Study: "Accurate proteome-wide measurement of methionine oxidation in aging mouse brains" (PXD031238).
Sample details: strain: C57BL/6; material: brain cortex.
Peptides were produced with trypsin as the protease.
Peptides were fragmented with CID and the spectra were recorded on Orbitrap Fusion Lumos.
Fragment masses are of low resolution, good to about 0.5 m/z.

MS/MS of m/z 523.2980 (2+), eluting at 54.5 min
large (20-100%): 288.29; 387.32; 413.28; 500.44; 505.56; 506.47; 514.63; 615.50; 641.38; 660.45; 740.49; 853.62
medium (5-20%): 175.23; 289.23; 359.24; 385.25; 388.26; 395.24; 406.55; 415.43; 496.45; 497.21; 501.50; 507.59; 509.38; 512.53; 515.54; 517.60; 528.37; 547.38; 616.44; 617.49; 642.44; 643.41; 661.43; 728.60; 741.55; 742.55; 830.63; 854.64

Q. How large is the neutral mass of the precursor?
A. It is 1044.581 Da, since (m/z − 1.00728) × 2 gives that value.

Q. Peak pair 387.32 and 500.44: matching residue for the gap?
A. The two peaks differ by 113.12; this matches leucine or isoleucine (L/I), residue mass 113.08.

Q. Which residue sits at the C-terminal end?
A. Arginine (R)

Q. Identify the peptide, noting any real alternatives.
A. ESTLDLVLR [0.99]

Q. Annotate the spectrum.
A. precursor-H2O++ = 514.63, y3 = 387.32, y2 = 288.29, b7-H2O = 740.49, y4 = 500.44, y5 = 615.50, b6-H2O = 641.38, b4-H2O = 413.28, b8-H2O = 853.62, b5-H2O = 528.37, b7-H2O iso1 = 741.55, y3 iso1 = 388.26, b6-H2O iso1 = 642.44, y1 = 175.23, y5 iso1 = 616.44, y4 iso1 = 501.50, b8-H2O iso1 = 854.64, y7++ = 415.43, y6 = 728.60

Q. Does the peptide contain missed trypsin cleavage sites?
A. None present.

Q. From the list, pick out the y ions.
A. y1, y2, y3, y4, y5, y6 and y7.

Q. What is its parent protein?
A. Ubiquitin-like domain-containing protein (Ubb-ps, Q8C2K3), residues 64 to 72.

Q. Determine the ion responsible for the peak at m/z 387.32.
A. m/z 387.32 = y3; the last 3 residues (VLR), charge 1+.